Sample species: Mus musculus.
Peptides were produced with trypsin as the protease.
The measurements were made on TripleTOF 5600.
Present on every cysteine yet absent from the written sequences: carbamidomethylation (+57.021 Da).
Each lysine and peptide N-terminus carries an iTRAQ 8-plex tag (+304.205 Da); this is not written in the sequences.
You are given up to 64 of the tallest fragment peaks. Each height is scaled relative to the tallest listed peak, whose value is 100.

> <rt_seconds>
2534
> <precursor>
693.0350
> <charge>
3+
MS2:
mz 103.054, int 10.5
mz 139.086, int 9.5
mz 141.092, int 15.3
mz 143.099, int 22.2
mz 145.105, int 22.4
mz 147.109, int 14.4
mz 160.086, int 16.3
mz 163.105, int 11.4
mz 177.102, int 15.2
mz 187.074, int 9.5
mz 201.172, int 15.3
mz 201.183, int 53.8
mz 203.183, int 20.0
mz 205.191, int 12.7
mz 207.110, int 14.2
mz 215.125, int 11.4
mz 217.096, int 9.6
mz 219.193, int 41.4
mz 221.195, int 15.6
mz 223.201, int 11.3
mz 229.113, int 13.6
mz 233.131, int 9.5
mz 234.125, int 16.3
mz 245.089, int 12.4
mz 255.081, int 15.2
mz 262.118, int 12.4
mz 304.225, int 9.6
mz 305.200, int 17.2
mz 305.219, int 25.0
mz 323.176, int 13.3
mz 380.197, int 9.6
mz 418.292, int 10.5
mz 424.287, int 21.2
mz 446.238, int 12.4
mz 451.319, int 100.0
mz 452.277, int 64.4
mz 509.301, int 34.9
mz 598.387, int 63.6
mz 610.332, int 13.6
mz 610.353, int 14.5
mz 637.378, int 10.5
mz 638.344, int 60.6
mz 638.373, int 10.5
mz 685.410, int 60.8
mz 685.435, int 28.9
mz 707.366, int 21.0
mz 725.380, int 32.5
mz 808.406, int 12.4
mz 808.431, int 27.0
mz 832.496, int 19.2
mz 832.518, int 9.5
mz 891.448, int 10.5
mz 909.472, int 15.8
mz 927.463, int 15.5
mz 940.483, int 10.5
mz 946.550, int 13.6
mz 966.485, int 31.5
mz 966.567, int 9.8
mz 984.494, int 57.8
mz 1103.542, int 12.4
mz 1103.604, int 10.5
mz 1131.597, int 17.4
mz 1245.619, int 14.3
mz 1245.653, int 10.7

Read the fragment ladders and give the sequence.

Precursor neutral mass is 2076.083 Da (m/z 693.0350, charge state 3+).

y fragments, read from the C-terminus, starting with one water and one proton (19.018):
y1 451.319: +432.301 = K(+304.21)
y2 598.387: +147.068 = F
y3 685.410: +87.023 = S
y4 832.496: +147.086 = F
MH+ minus the last y ion: 1244.59 = an unread stretch

b ions in order from the N-terminus, measured from a proton (1.007):
b1 452.277: +451.270 = F with the terminal +304.21
b2 509.301: +57.024 = G
b3 638.344: +129.043 = E
b4 725.380: +87.036 = S
b6 927.463: +202.083 = possibly A + M, or T + T
b7 984.494: +57.031 = G
b9 1245.619: +261.125 = possibly F + N

Result: FGES<202.083>G<261.125>FSFK, incomplete where a mass is shown.

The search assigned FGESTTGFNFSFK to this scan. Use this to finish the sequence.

The gap of 202.083 is TT, calculated 202.095.
The gap of 261.125 is FN, calculated 261.111.
Whole peptide: calculated 2076.078 Da, measured 2076.083.

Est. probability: 99%
Peak annotations:
* 451.32 = y1
* 598.39 = y2
* 685.41 = y3
* 832.50 = y4
* 452.28 = b1
* 509.30 = b2
* 638.34 = b3
* 725.38 = b4
* 927.46 = b6
* 984.49 = b7
* 1245.62 = b9
* 707.37 = b4-H2O
* 808.41 = b5-H2O
* 909.47 = b6-H2O
* 966.49 = b7-H2O
* 424.29 = a1
* 610.35 = a3
* 234.13 = internal FN-CO
* 262.12 = internal FN